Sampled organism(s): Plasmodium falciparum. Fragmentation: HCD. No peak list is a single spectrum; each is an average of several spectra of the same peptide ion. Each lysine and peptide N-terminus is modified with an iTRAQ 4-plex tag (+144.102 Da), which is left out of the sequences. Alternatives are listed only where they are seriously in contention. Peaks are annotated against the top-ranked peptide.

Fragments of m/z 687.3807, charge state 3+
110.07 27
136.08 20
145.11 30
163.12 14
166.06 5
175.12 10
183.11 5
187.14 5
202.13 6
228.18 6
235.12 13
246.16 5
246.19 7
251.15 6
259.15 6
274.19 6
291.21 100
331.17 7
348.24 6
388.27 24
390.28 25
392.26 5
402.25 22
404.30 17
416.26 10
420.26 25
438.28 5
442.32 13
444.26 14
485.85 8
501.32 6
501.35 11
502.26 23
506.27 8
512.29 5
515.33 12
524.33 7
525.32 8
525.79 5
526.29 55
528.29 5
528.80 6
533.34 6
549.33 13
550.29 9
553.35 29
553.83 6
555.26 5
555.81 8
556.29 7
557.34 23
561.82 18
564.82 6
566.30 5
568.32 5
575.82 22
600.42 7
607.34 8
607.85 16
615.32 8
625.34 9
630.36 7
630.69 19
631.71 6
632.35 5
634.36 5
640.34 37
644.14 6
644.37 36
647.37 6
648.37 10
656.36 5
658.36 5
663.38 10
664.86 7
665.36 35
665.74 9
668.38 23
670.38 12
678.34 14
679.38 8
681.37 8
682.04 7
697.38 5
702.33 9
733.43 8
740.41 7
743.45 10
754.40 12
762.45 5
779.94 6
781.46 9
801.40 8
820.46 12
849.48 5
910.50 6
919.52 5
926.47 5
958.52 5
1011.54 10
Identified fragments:
- 291.21: y1
- 390.28: y2
- 553.35: y3
- 668.38: y4
- 781.46: y5
- 910.50: y6
- 779.94: y10^2
- 502.26: b3
- 526.29: b6^2
- 575.82: b7^2
- 640.34: b8^2
- 754.40: b10^2
- 274.19: y1-NH3
- 246.16: a1
- 681.37: precursor-H2O^3
- 501.32: int(LDK)
- 136.08: imm. Y
- 145.11: tag ion
Ranked matches: {"ELDKYNVEIDYVK": "99%"}
PTMs: only the fixed ones
Bond coverage: 8 of 12
Residues the ladder does not order: E1-D3, K4-N6